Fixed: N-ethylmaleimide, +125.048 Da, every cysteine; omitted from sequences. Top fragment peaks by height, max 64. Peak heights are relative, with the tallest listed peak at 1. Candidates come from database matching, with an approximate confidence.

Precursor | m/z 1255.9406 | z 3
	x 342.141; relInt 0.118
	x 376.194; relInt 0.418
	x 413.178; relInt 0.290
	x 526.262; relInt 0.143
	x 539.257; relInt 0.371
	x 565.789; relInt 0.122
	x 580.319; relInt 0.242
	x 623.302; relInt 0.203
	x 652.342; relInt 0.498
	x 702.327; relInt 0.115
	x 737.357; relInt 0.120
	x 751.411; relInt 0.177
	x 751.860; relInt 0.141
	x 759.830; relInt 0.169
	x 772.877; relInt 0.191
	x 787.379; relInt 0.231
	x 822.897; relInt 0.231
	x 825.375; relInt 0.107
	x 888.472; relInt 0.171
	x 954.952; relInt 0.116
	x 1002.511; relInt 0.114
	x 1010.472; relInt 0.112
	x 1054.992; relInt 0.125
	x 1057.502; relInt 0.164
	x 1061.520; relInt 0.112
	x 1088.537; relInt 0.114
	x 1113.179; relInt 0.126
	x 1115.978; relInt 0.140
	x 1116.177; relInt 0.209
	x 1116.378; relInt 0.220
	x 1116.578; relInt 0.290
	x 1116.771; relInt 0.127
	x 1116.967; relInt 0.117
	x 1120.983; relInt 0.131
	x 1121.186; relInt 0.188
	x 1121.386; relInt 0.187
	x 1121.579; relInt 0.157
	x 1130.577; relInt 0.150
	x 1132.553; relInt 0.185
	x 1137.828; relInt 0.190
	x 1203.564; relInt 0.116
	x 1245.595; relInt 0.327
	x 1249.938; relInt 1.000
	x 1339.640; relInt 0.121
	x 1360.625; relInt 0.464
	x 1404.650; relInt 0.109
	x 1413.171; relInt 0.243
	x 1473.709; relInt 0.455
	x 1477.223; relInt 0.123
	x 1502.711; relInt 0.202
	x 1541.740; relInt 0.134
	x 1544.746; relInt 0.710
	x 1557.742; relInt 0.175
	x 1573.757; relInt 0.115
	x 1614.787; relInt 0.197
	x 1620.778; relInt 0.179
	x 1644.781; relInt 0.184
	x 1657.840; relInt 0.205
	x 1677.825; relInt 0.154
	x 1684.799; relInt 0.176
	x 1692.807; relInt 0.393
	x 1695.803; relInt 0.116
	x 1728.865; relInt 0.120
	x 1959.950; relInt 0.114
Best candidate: unknown
Precursor neutral mass: 3764.800 Da

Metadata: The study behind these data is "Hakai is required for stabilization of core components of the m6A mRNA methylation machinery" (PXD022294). The sample originates from Drosophila melanogaster. Sample details: strain: S2R+; material: cells; silac mix: Hakai knockdown (heavy) vs lacZ control knockdown (light), forward. The protease here was trypsin. Instrument: Q Exactive Plus; fragmentation: HCD.